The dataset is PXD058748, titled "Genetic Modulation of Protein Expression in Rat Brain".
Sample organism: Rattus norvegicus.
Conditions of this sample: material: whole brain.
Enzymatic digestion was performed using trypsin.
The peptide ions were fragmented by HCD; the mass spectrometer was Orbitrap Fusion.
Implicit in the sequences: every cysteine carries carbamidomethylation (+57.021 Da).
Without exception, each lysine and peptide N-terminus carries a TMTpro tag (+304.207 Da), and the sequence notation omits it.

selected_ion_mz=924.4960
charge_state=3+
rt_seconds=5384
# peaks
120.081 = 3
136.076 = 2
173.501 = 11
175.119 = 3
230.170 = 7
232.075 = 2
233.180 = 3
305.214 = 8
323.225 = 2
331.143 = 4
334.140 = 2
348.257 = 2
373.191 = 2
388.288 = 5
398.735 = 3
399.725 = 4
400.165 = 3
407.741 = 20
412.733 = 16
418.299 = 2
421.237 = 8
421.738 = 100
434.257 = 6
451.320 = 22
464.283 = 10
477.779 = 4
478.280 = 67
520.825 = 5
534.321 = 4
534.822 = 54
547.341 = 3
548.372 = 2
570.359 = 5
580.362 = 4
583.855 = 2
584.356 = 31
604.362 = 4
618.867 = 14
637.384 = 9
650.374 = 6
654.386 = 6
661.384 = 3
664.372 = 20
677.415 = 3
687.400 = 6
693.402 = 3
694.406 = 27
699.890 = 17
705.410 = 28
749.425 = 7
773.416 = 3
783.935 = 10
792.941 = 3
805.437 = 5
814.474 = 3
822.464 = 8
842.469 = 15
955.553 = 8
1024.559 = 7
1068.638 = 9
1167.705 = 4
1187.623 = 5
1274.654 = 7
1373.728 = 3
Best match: EIGTHILVCAVSYTTQGGEK
Reliability: 0.90
PTMs: only the fixed ones
Chemical formula: C109[13C]14H201N27[15N]4O38S
Mass error: -5.7 ppm
Share of listed intensity explained: 79%
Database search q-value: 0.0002
Source protein: Trafficking protein particle complex subunit 13 (Trappc13, Q5M887)
Protein positions: 138-157
Species: Rattus norvegicus
Order taken from the database: none
Labelled peaks: 451.320 is y1, 580.362 is y2, 637.384 is y3, 694.406 is y4, 822.464 is y5, 1024.559 is y7, 1187.623 is y8, 1274.654 is y9, 1373.728 is y10, 434.257 is b1, 547.341 is b2, 604.362 is b3, 705.410 is b4, 842.469 is b5, 421.738 is b5(2+), 955.553 is b6, 478.280 is b6(2+), 1068.638 is b7, 534.822 is b7(2+), 1167.705 is b8, 584.356 is b8(2+), 664.372 is b9(2+), 699.890 is b10(2+), 749.425 is b11(2+), 792.941 is b12(2+), 805.437 is y5-17, 687.400 is b4-18, 412.733 is b5-18(2+), 783.935 is b12-18(2+), 677.415 is a4, 814.474 is a5, 232.075 is internal CA, 331.143 is internal VCA, 373.191 is internal LVC, 136.076 is immonium Y, 305.214 is intact tag